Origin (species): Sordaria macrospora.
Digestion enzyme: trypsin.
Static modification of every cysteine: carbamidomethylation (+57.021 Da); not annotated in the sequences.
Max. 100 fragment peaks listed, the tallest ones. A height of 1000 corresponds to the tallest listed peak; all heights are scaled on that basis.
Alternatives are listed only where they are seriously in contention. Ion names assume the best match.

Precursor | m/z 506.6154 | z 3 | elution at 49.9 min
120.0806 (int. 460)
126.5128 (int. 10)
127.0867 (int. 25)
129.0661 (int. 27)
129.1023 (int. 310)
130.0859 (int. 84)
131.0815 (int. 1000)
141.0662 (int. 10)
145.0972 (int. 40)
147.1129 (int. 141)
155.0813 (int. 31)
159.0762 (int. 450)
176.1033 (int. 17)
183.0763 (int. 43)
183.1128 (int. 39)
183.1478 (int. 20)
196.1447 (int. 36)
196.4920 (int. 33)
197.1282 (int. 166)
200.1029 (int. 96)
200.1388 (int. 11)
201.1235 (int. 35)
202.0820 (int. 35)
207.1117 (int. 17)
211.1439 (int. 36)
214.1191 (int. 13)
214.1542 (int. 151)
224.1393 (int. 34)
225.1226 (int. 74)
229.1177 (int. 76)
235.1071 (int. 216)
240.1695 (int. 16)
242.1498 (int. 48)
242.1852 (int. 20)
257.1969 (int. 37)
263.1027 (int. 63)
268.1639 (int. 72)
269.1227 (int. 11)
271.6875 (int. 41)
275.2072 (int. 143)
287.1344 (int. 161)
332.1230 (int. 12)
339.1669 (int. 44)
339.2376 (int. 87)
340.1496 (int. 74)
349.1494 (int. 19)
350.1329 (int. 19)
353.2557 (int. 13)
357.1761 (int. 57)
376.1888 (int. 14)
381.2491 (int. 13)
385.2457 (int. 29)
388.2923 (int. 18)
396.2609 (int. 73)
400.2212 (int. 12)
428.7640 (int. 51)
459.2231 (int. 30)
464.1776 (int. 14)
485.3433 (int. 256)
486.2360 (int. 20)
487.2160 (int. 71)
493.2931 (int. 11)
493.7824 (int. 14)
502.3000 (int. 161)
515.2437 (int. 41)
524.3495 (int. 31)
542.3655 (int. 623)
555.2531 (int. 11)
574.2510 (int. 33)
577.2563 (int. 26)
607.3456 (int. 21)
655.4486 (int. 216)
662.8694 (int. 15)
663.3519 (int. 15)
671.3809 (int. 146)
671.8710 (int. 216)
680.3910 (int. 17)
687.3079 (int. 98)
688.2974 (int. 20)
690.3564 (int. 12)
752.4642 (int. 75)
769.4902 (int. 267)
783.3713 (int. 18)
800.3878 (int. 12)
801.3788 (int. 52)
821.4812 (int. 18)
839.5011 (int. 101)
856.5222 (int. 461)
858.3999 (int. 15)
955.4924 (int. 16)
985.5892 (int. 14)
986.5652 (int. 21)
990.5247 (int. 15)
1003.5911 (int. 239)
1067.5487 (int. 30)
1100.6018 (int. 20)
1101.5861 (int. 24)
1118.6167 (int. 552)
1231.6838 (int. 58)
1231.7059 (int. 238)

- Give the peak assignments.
  y1 +K 147.11; y2 +K 275.21; y3 +L 388.29; y4 +P 485.34; y5 +G 542.37; y5^2 271.69; y6 +L 655.45; y7 +N 769.49; y7^2 385.25; y8 +S 856.52; y8^2 428.76; y9 +F 1003.59; y9^2 502.30; y10 +D 1118.62; y11 +L 1231.71; y12^2 +Q 680.39; b2 +SA 159.08; b3 +Q 287.13; b4 +L 400.22; b5 +D 515.24; y1-18 129.10; y1-17 130.09; y2-18 257.20; y7-17 752.46; y8-17 839.50; y9-18 985.59; y9-17 986.57; y9-18^2 493.29; y9-17^2 493.78; y10-18 1100.60; y10-17 1101.59; y11-18^2 607.35; y12-18^2 671.38; y12-17^2 671.87; b2-18 141.07; b3-18 269.12; a2 131.08; int. GP-28 127.09; int. GP 155.08; int. PL-28 183.15; int. AQ 200.10; int. LD-28 201.12; int. SN 202.08; int. FS-28 207.11; int. PL 211.14; int. QL-28 214.15; int. LD 229.12; int. FS 235.11; int. QL 242.15; int. LK 242.19; int. DF 263.10; int. LGP 268.16; int. DFS-18 332.12; int. PLK 339.24; int. FSN 349.15; int. DFS 350.13; int. QLD 357.18; int. LDF 376.19; int. LGPL 381.25; int. GPLK 396.26; int. DFSN 464.18; imm. F 120.08

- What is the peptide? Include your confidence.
  SAQLDFSNLGPLKK
How sure: 99%

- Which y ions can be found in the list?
  y1, y2, y3, y4, y5, y6, y7, y8, y9, y10, y11 and y12.

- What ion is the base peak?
  The signal at m/z 131.0815 is annotated a2: the first 2 residues (SA), charge 1+, minus CO.

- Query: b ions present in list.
  b2, b3, b4 and b5.